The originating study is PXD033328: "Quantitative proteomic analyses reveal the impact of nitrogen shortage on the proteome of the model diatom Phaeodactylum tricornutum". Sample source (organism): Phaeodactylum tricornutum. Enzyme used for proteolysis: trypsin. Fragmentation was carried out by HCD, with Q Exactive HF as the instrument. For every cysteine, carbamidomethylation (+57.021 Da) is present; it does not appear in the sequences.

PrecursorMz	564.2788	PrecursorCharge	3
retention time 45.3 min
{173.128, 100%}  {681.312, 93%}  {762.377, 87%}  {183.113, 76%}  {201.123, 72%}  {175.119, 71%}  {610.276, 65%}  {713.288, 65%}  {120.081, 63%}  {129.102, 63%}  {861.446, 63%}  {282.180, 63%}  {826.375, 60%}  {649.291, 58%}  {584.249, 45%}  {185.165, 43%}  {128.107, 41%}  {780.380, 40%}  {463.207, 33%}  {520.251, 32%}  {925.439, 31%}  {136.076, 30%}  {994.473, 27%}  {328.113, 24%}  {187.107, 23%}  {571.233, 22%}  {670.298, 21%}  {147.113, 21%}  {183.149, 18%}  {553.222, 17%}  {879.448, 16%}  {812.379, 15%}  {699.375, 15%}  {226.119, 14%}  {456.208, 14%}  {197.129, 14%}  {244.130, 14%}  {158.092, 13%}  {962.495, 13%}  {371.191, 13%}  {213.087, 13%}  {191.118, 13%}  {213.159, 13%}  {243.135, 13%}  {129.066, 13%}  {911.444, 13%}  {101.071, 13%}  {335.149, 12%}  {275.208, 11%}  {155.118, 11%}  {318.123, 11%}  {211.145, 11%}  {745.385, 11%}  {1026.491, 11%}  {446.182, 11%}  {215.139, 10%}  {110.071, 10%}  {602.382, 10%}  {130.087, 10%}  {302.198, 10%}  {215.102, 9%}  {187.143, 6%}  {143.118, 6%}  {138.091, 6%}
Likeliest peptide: AGLPDDKDVVAFQCR (confident)
Chemical formula: C72H115N21O24S
Matched intensity: 31%
Cleavages seen: 9 of 14
Source protein: sulfate adenylyltransferase (PHATRDRAFT_42282, B7GA44)
Protein's organism: Phaeodactylum tricornutum
Neutral mass: 1689.815 Da
Order taken from the database: A1-G2, L3-K7
Matched peaks:
175.119	y1
335.149	y2
463.207	y3
610.276	y4
681.312	y5
780.380	y6
879.448	y7
994.473	y8
129.066	b2
812.379	b8
911.444	b9
158.092	y1-NH3
318.123	y2-NH3
446.182	y3-NH3
101.071	a2
328.113	PDD internal
456.208	PDDK internal
571.233	PDDKD internal
120.081	imm. F